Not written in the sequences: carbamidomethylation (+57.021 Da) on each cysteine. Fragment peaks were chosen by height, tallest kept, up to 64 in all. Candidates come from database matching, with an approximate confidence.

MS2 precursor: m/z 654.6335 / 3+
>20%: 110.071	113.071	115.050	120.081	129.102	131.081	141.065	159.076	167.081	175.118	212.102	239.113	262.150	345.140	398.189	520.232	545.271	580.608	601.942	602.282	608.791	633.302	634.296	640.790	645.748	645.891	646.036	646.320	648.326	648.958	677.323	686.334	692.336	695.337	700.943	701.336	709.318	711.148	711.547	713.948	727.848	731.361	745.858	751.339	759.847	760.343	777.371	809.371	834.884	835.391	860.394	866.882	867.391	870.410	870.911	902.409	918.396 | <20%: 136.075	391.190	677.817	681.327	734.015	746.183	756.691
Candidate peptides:
#1 GTADVTHDLQEM[+15.9949]KEESR | 99%
Modifications: oxidation on M12; Formula: C78H128N24O33S; Monoisotopic mass: 1960.8796 Da; Mass error: -0.5 ppm; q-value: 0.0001; Protein: Solute carrier family 2, facilitated glucose transporter member 1 (SLC2A1, P11166); Residues: 233-249; Residues the ladder does not order: G1-T2, D8-E11
Matched peaks: 110.071: imm(H), 131.081: a2, 141.065: b2-H2O, 159.076: b2, 175.118: y1, 212.102: b3-H2O, 239.113: internal-TH, 262.150: y2, 345.140: b4, 391.190: y3, 398.189: y6²⁺, 520.232: y4, 601.942: y15³⁺, 602.282: y15³⁺ iso1, 608.791: y10-CH4SO²⁺, 633.302: parent-CH4SO³⁺, 640.790: y10²⁺, 648.326: y5, 648.958: parent-NH3³⁺, 677.323: y11-CH4SO²⁺, 709.318: y11²⁺, 727.848: y12-CH4SO²⁺, 731.361: y6-CH4SO, 751.339: y12-NH3²⁺, 759.847: y12²⁺, 760.343: y12²⁺ iso1, 809.371: y13²⁺, 866.882: y14²⁺, 867.391: y14²⁺ iso1, 870.410: y15-CH4SO²⁺, 870.911: y15-CH4SO²⁺ iso1, 902.409: y15²⁺

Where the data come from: The sample was obtained from Homo sapiens. Conditions of this sample: material: cells; treatment: bait: FLAG-S-USP46; extract: tandem affinity purification (anti-FLAG then S-protein). Protease used: trypsin. Acquired on Q Exactive with HCD.